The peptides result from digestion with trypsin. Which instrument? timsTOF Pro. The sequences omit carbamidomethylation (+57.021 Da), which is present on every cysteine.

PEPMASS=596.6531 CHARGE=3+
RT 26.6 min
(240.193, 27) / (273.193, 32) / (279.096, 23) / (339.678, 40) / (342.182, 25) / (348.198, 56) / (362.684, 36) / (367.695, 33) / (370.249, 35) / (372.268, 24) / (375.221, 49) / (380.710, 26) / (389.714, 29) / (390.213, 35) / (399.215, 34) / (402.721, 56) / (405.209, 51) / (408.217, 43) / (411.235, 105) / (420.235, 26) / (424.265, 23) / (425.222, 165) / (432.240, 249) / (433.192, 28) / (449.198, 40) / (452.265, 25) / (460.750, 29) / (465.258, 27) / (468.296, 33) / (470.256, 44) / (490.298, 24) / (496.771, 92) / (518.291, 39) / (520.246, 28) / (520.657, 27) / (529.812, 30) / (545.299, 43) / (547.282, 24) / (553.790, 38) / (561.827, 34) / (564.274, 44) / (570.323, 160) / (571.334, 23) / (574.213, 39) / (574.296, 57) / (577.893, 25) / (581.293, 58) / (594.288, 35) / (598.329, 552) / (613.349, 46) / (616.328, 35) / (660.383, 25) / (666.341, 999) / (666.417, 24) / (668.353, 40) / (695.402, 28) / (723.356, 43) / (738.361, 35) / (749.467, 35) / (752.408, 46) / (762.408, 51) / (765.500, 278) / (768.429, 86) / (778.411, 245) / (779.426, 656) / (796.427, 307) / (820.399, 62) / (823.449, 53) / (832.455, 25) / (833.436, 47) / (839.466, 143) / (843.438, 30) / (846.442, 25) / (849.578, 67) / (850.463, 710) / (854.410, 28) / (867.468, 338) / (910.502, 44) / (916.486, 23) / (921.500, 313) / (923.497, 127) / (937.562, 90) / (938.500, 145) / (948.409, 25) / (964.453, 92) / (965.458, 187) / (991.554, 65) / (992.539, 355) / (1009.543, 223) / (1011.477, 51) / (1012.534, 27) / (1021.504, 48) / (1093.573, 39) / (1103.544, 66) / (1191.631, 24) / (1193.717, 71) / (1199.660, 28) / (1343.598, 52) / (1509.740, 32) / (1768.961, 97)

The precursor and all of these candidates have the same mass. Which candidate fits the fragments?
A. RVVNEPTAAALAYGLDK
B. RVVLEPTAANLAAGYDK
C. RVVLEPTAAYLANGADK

Choice A, RVVNEPTAAALAYGLDK.

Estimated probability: 99%
Fragment ions:
y(6)	666.341
y(8)	850.463
y(7)	779.426
b(5)	598.329
y(10)	992.539
b(8)	867.468
y(9)	921.500
b(7)	796.427
y(4)	432.240
b(7)-H2O	778.411
b(10)	1009.543
b(9)	938.500
a(8)	839.466
y(10)^2	496.771
a(7)	768.429
b(5)-NH3	581.293
b(6)^2	348.198
y(7)-NH3	762.408
int LAYG	405.209
y(3)	375.221
y(8)-NH3	833.436
a(9)	910.502
b(6)-NH3^2	339.678
int YGLD	449.198
y(11)	1093.573
y(7)^2	390.213
b(7)-H2O^2	389.714
b(9)-H2O^2	460.750
b(4)-NH3	452.265
y(8)-H2O	832.455